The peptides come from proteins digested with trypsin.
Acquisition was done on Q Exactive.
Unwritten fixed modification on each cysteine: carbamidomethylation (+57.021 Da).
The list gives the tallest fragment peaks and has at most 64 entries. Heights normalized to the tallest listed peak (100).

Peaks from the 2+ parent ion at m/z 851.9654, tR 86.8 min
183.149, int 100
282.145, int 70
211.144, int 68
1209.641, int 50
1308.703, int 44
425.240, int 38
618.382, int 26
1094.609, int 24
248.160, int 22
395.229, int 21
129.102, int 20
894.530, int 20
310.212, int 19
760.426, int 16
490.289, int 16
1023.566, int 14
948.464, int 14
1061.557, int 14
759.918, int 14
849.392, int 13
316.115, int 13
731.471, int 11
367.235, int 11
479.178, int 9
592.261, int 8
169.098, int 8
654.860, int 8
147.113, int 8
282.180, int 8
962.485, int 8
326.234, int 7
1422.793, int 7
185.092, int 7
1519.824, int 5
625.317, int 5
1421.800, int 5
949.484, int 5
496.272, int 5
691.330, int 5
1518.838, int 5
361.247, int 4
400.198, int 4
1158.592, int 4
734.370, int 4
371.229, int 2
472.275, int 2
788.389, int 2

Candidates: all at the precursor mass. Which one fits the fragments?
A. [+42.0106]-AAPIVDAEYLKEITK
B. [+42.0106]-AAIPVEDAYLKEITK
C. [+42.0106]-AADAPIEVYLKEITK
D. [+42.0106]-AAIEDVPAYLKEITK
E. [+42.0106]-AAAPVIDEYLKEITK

Chosen: A ([+42.0106]-AAPIVDAEYLKEITK).

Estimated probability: 0.99
Peak annotations:
129.102: y1-H2O
147.113: y1
169.098: AP internal
183.149: PI-CO internal
185.092: b2
211.144: PI internal
248.160: y2
282.145: b3
282.180: API internal
310.212: PIV internal
316.115: DAE internal
361.247: y3
367.235: a4
371.229: LKE internal
395.229: b4
425.240: PIVD internal
472.275: y4-H2O
479.178: DAEY internal
490.289: y4
618.382: y5
625.317: PIVDAE internal
654.860: y11++
731.471: y6
759.918: y13++
760.426: y13++ M+1
894.530: y7
1023.566: y8
1094.609: y9
1209.641: y10
1308.703: y11
1421.800: y12
1422.793: y12 M+1
1518.838: y13